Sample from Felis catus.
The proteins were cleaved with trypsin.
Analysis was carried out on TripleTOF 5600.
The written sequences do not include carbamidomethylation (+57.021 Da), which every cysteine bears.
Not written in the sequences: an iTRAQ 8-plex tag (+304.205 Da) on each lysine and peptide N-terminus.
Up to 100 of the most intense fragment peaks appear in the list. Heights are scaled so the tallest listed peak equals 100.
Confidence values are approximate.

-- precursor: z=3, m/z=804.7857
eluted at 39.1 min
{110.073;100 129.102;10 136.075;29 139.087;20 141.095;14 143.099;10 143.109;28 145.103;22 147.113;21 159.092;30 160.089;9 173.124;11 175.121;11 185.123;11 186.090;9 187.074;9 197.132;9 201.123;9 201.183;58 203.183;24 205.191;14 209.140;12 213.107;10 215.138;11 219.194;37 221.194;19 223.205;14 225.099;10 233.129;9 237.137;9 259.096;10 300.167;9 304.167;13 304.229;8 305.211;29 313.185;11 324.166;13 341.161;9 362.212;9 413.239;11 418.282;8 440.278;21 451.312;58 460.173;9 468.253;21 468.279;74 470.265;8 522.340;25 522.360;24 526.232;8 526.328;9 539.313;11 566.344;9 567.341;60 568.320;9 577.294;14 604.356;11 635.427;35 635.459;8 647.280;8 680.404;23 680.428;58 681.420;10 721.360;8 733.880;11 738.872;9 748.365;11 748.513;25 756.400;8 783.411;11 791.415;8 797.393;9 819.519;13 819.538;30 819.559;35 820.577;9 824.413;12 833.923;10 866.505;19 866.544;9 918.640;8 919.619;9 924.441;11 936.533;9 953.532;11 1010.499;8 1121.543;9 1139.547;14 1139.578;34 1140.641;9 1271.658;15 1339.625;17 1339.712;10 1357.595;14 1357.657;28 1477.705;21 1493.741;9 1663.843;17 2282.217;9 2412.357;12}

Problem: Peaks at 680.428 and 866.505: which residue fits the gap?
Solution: Gap of 186.077 observed, consistent with residue mass 186.079 for tryptophan (W).

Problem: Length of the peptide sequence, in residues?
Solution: Length: 16 residues.

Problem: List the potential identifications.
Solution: YVIWSADMSHVALLAK (99%)

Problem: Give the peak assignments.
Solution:
- immonium H, 110.073
- b1, 468.279
- b2, 567.341
- b3, 680.428
- y1, 451.312
- y5, 819.559
- y3, 635.427
- b7, 1139.578
- immonium W, 159.092
- tag ion, 305.211
- immonium Y, 136.075
- b9, 1357.657
- y4, 748.513
- y2, 522.360
- a1, 440.278
- b4, 866.505
- internal SHV, 324.166
- p, 2412.357
- b5, 953.532
- b10-H2O^2+, 738.872
- b11^2+, 797.393
- y6, 918.640

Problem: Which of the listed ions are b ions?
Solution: b1, b2, b3, b4, b5, b7, b9 and b11.